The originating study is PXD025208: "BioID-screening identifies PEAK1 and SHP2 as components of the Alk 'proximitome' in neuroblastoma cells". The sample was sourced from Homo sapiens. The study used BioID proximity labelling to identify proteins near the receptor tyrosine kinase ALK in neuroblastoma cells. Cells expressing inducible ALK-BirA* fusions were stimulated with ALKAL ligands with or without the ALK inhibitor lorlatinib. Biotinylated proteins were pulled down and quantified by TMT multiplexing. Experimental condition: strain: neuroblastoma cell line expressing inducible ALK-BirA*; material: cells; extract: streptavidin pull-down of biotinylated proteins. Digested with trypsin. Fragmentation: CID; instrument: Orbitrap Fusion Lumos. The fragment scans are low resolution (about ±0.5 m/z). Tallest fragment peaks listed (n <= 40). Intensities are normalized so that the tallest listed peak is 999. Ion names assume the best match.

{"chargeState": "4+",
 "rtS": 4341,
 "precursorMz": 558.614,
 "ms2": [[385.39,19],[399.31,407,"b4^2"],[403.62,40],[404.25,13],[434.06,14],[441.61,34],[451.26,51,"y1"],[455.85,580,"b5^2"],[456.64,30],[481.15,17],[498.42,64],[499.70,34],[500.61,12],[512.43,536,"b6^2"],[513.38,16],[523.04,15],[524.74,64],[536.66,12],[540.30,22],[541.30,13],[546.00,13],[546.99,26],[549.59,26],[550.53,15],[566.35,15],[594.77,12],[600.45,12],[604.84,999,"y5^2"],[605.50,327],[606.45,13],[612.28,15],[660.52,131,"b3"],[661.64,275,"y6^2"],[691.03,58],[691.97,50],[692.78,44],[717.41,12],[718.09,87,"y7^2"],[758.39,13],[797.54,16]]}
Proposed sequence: (tmtpro)-ELIHLLPIK(tmtpro)DK(tmtpro)
Reliability: 0.99
Formula: C86[13C]21H182N18[15N]6O25
Explained intensity: 74%
Bonds covered: 5 of 10
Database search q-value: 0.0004
Order not fixed by the main ion series: E1-I3, P7-D10